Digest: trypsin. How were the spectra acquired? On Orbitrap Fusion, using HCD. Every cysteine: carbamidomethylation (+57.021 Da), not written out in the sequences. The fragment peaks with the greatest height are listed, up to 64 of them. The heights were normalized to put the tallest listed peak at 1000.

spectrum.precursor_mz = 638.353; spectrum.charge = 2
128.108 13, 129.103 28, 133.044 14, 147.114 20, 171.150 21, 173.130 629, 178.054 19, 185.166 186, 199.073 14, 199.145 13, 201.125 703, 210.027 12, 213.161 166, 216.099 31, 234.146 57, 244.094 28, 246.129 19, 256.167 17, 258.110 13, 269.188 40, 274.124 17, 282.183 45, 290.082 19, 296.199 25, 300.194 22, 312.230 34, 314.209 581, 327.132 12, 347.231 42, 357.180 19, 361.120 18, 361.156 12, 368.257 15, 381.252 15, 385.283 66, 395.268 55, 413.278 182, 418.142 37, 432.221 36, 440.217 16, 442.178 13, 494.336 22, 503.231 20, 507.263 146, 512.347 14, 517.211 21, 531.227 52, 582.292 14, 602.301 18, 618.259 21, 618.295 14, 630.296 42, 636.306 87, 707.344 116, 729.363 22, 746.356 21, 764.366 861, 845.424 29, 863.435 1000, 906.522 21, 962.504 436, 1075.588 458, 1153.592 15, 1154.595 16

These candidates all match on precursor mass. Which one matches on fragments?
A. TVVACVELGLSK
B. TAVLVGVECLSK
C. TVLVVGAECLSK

The peptide is TVLVVGAECLSK (C).

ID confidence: 99%
Ions assigned: y1 = 147.11, y2 = 234.15, y3 = 347.23, y4 = 507.26, y5 = 636.31, y6 = 707.34, y7 = 764.37, y8 = 863.44, y8(2+) = 432.22, y9 = 962.50, y10 = 1075.59, b2 = 201.13, b3 = 314.21, b4 = 413.28, b5 = 512.35, y1-18 = 129.10, y5-18 = 618.30, y7-18 = 746.36, y8-18 = 845.42, b3-18 = 296.20, b4-18 = 395.27, b5-18 = 494.34, a2 = 173.13, a4 = 385.28, internal VV-28 = 171.15, internal VL-28 = 185.17, internal VV = 199.15, internal VL = 213.16, internal CL-28 = 246.13, internal VVG = 256.17, internal GAE = 258.11, internal CL = 274.12, internal EC = 290.08, internal VLV = 312.23, internal VGAE = 357.18, internal AEC = 361.12, internal CLS = 361.16, internal GAEC = 418.14, immonium C(cam) = 133.04